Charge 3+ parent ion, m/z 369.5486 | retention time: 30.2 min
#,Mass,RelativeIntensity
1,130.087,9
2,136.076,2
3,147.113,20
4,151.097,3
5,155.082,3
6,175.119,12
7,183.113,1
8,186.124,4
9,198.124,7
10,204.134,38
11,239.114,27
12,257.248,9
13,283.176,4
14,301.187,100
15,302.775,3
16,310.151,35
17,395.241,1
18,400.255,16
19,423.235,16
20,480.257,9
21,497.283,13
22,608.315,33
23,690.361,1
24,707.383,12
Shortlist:
1) THAIGQVVPGK 0.99
Chemical formula: C49H83N15O14
Monoisotopic mass: 1105.6244 Da
Error: -0.4 ppm
Share of listed intensity explained: 88%
Bond coverage: 9 of 10
Residues the ladder does not order: T1-H2
Peak assignments:
- y1-NH3, 130.087
- y1, 147.113
- y3++, 151.097
- int. PG, 155.082
- y2-H2O, 186.124
- y2, 204.134
- b2, 239.114
- y3-H2O, 283.176
- y3, 301.187
- b3, 310.151
- a4, 395.241
- y4, 400.255
- b4, 423.235
- b5, 480.257
- b6, 608.315
- b7-NH3, 690.361
- b7, 707.383

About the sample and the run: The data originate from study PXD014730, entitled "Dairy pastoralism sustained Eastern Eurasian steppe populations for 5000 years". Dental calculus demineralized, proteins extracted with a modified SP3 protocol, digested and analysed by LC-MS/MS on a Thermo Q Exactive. The digesting enzyme was trypsin. Measurements were performed with Q Exactive as the instrument.